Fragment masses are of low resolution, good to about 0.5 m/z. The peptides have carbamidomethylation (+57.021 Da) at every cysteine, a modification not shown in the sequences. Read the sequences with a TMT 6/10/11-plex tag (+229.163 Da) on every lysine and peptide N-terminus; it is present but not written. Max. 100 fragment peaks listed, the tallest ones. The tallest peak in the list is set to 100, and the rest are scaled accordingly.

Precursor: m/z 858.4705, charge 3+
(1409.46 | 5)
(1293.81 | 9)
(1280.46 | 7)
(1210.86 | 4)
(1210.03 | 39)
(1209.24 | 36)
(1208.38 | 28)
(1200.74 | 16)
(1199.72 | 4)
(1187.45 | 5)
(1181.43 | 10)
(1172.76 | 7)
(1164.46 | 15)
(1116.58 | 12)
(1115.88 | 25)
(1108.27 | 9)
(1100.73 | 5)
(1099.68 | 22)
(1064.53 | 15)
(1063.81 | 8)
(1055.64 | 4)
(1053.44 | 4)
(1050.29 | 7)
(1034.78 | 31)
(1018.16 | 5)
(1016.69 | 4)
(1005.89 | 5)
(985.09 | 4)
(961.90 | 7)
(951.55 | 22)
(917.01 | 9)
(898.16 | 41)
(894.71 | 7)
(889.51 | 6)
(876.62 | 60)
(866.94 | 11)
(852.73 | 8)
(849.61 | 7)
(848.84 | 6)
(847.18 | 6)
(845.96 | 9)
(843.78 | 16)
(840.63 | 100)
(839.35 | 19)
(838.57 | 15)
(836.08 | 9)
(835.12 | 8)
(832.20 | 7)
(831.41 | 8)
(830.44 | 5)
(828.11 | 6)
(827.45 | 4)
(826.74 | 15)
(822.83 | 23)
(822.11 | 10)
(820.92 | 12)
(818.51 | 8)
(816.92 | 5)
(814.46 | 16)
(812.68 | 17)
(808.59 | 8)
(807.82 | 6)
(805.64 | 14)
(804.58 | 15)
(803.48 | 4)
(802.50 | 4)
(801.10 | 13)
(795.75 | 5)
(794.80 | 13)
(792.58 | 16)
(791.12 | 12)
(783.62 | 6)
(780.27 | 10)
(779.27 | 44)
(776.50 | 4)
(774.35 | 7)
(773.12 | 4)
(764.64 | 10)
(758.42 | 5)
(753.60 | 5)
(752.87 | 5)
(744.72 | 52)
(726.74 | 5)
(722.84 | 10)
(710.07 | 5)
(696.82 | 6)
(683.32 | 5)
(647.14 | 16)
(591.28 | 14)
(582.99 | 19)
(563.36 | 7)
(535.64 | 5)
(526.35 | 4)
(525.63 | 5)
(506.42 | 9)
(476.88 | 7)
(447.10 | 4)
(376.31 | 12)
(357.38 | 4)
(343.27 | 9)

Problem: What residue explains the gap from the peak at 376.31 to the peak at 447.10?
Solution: gap=70.79; residue=alanine (A); residue mass=71.04

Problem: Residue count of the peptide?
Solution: 16 residues in total.

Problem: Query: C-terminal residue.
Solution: Lysine, symbol K.

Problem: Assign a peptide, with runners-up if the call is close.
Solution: LYGTDCNQVENVFKAK, confident, 99%

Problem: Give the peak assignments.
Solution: {"b(1)": 343.27, "y(1)": 376.31, "y(2)": 447.10, "b(2)": 506.42, "b(3)": 563.36, "y(6)++": 582.99, "b(8)++": 591.28, "y(15)+++": 744.72, "b(5)": 779.27, "b(5) isotope": 780.27, "y(3)": 804.58, "b(13)-H2O++": 876.62, "y(11)++": 898.16, "y(4)": 951.55, "y(13)++": 1005.89, "y(14)++": 1034.78, "b(7)": 1053.44, "b(14)++": 1064.53, "b(15)++": 1099.68, "y(15)++": 1115.88, "y(6) or b(8)-NH3": 1164.46, "b(8)": 1181.43, "b(9)": 1280.46, "y(7)": 1293.81, "b(10)": 1409.46}

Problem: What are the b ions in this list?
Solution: b1, b2, b3, b5, b7, b8, b9, b10, b14 and b15.

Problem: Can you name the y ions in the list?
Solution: y1, y2, y3, y4, y6, y7, y11, y13, y14 and y15.

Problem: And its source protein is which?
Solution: Probable family 17 glucosidase SCW4 (SCW4, P53334), residues 168 to 183.

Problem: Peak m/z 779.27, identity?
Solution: At m/z 779.27: b(5), corresponding to the first 5 residues (LYGTD), charge 1+.